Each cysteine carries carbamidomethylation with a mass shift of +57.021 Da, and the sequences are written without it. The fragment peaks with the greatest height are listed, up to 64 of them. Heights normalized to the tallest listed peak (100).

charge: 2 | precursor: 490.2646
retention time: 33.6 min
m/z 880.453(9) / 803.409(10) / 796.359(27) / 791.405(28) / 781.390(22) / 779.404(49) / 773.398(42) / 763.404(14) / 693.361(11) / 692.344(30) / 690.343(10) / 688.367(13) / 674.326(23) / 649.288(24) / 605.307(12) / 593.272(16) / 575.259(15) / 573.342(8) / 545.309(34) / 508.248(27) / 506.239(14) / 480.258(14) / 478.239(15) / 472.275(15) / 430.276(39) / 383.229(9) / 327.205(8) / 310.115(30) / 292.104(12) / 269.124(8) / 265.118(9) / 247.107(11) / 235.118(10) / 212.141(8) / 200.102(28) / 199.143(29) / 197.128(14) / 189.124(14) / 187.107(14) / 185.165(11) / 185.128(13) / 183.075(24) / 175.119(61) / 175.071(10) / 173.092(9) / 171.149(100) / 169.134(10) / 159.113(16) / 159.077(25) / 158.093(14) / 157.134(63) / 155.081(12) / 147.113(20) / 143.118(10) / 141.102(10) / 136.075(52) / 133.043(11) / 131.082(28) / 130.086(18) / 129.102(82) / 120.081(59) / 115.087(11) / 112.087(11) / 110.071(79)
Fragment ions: y(2)+ (189.124) | y(5)+ (472.275) | y(8)+ (781.390) | y(9)+ (880.453) | b(2)+ (199.143) | b(5)+ (508.248) | b(6)+ (605.307) | b(8)+ (791.405) | b(8)-H2O+ (773.398) | a(2)+ (171.149) | a(5)+ (480.258) | GDH internal (310.115) | PVSV internal (383.229) | immonium H (110.071)
ID: VVGDHPVSVA (98%)
Modifications: none
Chemical formula: C43H70N12O14
Monoisotopic mass: 978.5134 Da
Precursor mass error: +1.2 ppm
Bonds covered: 5 of 9
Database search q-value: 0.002
Neutral mass: 978.515 Da
Cleavage: one end was not made by the enzyme
Stretches of unproven order: G3-H5, V7-S8, V9-A10

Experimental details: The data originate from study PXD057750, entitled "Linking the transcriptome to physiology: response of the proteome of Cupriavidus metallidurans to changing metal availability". Source organism: Cupriavidus metallidurans CH34. Recorded for this sample: medium: Tris-buffered mineral salt medium with sodium gluconate. Digestion was done with trypsin. The instrument was Orbitrap Exploris 480, and the fragmentation method was HCD.